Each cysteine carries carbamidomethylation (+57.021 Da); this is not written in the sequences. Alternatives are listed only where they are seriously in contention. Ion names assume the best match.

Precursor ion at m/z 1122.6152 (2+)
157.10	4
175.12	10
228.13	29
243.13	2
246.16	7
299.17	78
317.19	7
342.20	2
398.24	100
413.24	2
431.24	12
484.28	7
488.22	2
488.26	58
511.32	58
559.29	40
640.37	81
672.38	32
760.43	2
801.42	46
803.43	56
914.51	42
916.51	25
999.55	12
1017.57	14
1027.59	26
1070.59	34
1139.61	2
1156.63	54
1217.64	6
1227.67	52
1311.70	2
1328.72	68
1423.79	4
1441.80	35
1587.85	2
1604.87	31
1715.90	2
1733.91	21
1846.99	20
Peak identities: 175.12 [y1], 246.16 [y2], 317.19 [y3], 431.24 [y4], 488.26 [y5], 559.29 [y6], 672.38 [y7], 801.42 [y8], 914.51 [y9], 1027.59 [y10], 1156.63 [y11], 1227.67 [y12], 1328.72 [y13], 1441.80 [y14], 1604.87 [y15], 1733.91 [y16], 1846.99 [y17], 157.10 [b1], 228.13 [b2], 299.17 [b3], 398.24 [b4], 511.32 [b5], 640.37 [b6], 803.43 [b7], 916.51 [b8], 1017.57 [b9], 1217.64 [b11], 1139.61 [y11-NH3], 1311.70 [y13-NH3], 1423.79 [y14-H2O], 1715.90 [y16-H2O], 999.55 [b9-H2O], 1070.59 [b10-H2O], 243.13 [internal LE], 342.20 [internal VLE], 413.24 [internal AVLE]
Best candidate: [+43.0058]-LAAVLEYLTAEILELAGNAAR
ID confidence: firm, 99%
Mods: carbamylation on the N-terminus; Precursor neutral mass: 2243.216 Da; Order not shown by the fragments: none

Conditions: Organism: Homo sapiens. Conditions of this sample: strain: HEK293T; material: cells; treatment: control immunoprecipitation. The spectra were recorded with HCD fragmentation.